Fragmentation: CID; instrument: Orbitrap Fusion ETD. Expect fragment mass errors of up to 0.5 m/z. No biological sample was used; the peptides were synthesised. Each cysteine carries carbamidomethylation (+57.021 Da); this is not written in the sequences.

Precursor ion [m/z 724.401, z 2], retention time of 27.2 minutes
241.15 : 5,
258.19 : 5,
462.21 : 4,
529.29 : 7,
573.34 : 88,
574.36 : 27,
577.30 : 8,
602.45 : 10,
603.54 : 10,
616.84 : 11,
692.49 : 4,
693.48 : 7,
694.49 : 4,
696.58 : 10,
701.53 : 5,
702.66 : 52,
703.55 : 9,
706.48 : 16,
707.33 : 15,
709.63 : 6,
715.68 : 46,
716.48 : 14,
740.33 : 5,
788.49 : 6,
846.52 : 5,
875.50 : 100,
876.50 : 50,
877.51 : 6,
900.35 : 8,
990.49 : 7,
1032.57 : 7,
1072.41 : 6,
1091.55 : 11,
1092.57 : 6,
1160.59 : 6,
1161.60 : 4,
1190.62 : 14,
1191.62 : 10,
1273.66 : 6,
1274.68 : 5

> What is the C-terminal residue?
That is arginine (R).

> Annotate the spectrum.
- 241.15: b2-NH3
- 258.19: b2
- 573.34: b5
- 574.36: b5 isotope
- 602.45: y5
- 701.53: y6
- 715.68: p-H2O^2
- 788.49: y7
- 846.52: b8
- 875.50: y8
- 876.50: y8 isotope
- 990.49: y9
- 1032.57: b10
- 1091.55: y10
- 1092.57: y10 isotope
- 1160.59: b11
- 1161.60: b11 isotope
- 1190.62: y11
- 1191.62: y11 isotope
- 1273.66: b12
- 1274.68: b12 isotope

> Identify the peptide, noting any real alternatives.
* TRVTDSSVSVQLR (prob. 99%)

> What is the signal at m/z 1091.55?
The ion observed at m/z 1091.55 is y10. It represents the last 10 residues (TDSSVSVQLR), charge 1+.